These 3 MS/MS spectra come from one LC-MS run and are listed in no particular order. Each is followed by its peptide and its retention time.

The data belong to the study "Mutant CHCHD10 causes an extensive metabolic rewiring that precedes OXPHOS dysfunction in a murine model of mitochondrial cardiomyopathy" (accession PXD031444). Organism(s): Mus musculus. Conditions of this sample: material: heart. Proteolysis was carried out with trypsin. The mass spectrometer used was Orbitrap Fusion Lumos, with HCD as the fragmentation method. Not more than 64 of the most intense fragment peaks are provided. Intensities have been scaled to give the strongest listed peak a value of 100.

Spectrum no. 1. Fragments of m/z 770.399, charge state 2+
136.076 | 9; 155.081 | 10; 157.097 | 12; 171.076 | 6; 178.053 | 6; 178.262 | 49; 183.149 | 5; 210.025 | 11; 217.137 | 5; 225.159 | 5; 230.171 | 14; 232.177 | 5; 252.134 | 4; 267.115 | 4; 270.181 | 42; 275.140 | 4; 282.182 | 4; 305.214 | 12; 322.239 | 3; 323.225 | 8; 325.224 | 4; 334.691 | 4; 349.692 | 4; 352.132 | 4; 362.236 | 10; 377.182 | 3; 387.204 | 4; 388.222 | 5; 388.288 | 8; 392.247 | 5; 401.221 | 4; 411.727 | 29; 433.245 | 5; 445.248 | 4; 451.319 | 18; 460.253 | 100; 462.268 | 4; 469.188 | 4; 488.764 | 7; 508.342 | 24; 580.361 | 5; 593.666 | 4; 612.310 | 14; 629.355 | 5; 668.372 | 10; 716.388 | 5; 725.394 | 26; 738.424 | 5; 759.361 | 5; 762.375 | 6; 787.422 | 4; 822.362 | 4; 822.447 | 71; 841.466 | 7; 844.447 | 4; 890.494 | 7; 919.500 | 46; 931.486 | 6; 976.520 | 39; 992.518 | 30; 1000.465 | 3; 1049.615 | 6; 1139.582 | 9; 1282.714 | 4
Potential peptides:
* GVLMYGPPGC(+57.02)GK(+304.21) (confidence 90%)
Interpreted peaks:
136.076 | 9 (imm. Y); 155.081 | 10 (GP internal); 157.097 | 12 (b(2)); 171.076 | 6 (?); 178.053 | 6 (?); 178.262 | 49 (?); 183.149 | 5 (?); 210.025 | 11 (?); 217.137 | 5 (?); 225.159 | 5 (?); 230.171 | 14 (?); 232.177 | 5 (?); 252.134 | 4 (GPP internal); 267.115 | 4 (?); 270.181 | 42 (b(3)); 275.140 | 4 (?); 282.182 | 4 (?); 305.214 | 12 (cleaved tag); 322.239 | 3 (?); 323.225 | 8 (?); 325.224 | 4 (?); 334.691 | 4 (?); 349.692 | 4 (?); 352.132 | 4 (MYG internal); 362.236 | 10 (?); 377.182 | 3 (?); 387.204 | 4 (?); 388.222 | 5 (?); 388.288 | 8 (?); 392.247 | 5 (?); 401.221 | 4 (b(4)); 411.727 | 29 (?); 433.245 | 5 (?); 445.248 | 4 (?); 451.319 | 18 (y(1)); 460.253 | 100 (y(6)^2+); 462.268 | 4 (?); 469.188 | 4 (PPGC(+57.02)G internal); 488.764 | 7 (y(7)^2+); 508.342 | 24 (y(2)); 580.361 | 5 (?); 593.666 | 4 (?); 612.310 | 14 (?); 629.355 | 5 (?); 668.372 | 10 (y(3)); 716.388 | 5 (?); 725.394 | 26 (y(4)); 738.424 | 5 (?); 759.361 | 5 (?); 762.375 | 6 (?); 787.422 | 4 (?); 822.362 | 4 (?); 822.447 | 71 (y(5)); 841.466 | 7 (?); 844.447 | 4 (?); 890.494 | 7 (?); 919.500 | 46 (y(6)); 931.486 | 6 (?); 976.520 | 39 (y(7)); 992.518 | 30 (?); 1000.465 | 3 (?); 1049.615 | 6 (?); 1139.582 | 9 (y(8)); 1282.714 | 4 (?)
tR = 47.9 min

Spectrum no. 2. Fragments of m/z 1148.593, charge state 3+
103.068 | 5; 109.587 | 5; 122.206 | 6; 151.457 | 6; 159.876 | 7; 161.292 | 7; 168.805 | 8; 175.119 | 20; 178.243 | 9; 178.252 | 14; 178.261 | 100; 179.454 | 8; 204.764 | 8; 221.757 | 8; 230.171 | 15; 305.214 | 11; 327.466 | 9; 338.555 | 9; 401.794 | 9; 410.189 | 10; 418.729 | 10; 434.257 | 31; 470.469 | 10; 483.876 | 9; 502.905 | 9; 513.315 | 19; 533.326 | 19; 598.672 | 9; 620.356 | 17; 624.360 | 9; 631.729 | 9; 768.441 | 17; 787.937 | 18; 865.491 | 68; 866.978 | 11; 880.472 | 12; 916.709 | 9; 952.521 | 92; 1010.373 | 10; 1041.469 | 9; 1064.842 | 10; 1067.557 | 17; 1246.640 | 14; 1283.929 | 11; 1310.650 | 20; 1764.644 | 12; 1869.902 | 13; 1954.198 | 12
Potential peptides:
* (+304.21)-EVSPYFK(+304.21)N(+0.98)SAGGTSVGWDSPPASPLQR (confidence 98%)
Interpreted peaks:
103.068 | 5 (?); 109.587 | 5 (?); 122.206 | 6 (?); 151.457 | 6 (?); 159.876 | 7 (?); 161.292 | 7 (?); 168.805 | 8 (?); 175.119 | 20 (y(1)); 178.243 | 9 (?); 178.252 | 14 (?); 178.261 | 100 (?); 179.454 | 8 (?); 204.764 | 8 (?); 221.757 | 8 (?); 230.171 | 15 (?); 305.214 | 11 (cleaved tag); 327.466 | 9 (?); 338.555 | 9 (?); 401.794 | 9 (?); 410.189 | 10 (?); 418.729 | 10 (?); 434.257 | 31 (b(1)); 470.469 | 10 (?); 483.876 | 9 (?); 502.905 | 9 (?); 513.315 | 19 (y(4)); 533.326 | 19 (b(2)); 598.672 | 9 (?); 620.356 | 17 (b(3)); 624.360 | 9 (?); 631.729 | 9 (?); 768.441 | 17 (y(7)); 787.937 | 18 (b(8)^2+); 865.491 | 68 (y(8)); 866.978 | 11 (b(10)^2+); 880.472 | 12 (b(5)); 916.709 | 9 (?); 952.521 | 92 (y(9)); 1010.373 | 10 (?); 1041.469 | 9 (?); 1064.842 | 10 (?); 1067.557 | 17 (y(10)); 1246.640 | 14 (b(18)^2+); 1283.929 | 11 (?); 1310.650 | 20 (y(12)); 1764.644 | 12 (?); 1869.902 | 13 (y(19)); 1954.198 | 12 (?)
tR = 69.4 min

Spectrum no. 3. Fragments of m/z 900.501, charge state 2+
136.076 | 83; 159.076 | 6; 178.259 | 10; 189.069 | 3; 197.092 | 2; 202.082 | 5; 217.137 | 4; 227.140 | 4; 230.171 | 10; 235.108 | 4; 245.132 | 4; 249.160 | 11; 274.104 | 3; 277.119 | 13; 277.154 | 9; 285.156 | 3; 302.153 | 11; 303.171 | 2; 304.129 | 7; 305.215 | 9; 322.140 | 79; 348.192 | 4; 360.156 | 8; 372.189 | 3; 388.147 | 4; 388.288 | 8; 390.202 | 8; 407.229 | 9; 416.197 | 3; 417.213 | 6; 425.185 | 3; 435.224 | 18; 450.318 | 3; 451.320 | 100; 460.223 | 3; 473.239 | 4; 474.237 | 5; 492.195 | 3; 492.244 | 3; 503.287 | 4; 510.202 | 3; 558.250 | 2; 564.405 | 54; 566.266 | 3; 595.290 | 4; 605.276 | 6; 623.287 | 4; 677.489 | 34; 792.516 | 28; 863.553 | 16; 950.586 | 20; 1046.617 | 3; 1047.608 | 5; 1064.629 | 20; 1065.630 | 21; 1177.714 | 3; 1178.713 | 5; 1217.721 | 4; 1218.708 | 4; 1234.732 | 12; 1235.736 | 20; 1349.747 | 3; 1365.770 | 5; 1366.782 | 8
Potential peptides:
* SAYLMGLNSADLLK(+304.21) (confidence 99%)
Interpreted peaks:
136.076 | 83 (imm. Y); 159.076 | 6 (b(2)); 178.259 | 10 (?); 189.069 | 3 (MG internal); 197.092 | 2 (?); 202.082 | 5 (NS internal); 217.137 | 4 (LM-CO internal); 227.140 | 4 (?); 230.171 | 10 (?); 235.108 | 4 (AY internal); 245.132 | 4 (LM internal); 249.160 | 11 (YL-CO internal); 274.104 | 3 (SAD internal); 277.119 | 13 (?); 277.154 | 9 (YL internal); 285.156 | 3 (GLN internal); 302.153 | 11 (LMG internal); 303.171 | 2 (?); 304.129 | 7 (b(3)-H2O); 305.215 | 9 (cleaved tag); 322.140 | 79 (b(3)); 348.192 | 4 (AYL internal); 360.156 | 8 (?); 372.189 | 3 (GLNS internal); 388.147 | 4 (NSAD internal); 388.288 | 8 (?); 390.202 | 8 (?); 407.229 | 9 (a(4)); 416.197 | 3 (MGLN internal); 417.213 | 6 (b(4)-H2O); 425.185 | 3 (?); 435.224 | 18 (b(4)); 450.318 | 3 (?); 451.320 | 100 (y(1)); 460.223 | 3 (?); 473.239 | 4 (?); 474.237 | 5 (?); 492.195 | 3 (?); 492.244 | 3 (?); 503.287 | 4 (?); 510.202 | 3 (?); 558.250 | 2 (?); 564.405 | 54 (y(2)); 566.266 | 3 (b(5)); 595.290 | 4 (a(6)); 605.276 | 6 (b(6)-H2O); 623.287 | 4 (b(6)); 677.489 | 34 (y(3)); 792.516 | 28 (y(4)); 863.553 | 16 (y(5)); 950.586 | 20 (y(6)); 1046.617 | 3 (y(7)-H2O); 1047.608 | 5 (y(7)-NH3); 1064.629 | 20 (y(7)); 1065.630 | 21 (y(7) M+1); 1177.714 | 3 (y(8)); 1178.713 | 5 (?); 1217.721 | 4 (?); 1218.708 | 4 (?); 1234.732 | 12 (y(9)); 1235.736 | 20 (?); 1349.747 | 3 (?); 1365.770 | 5 (y(10)); 1366.782 | 8 (?)
tR = 83.8 min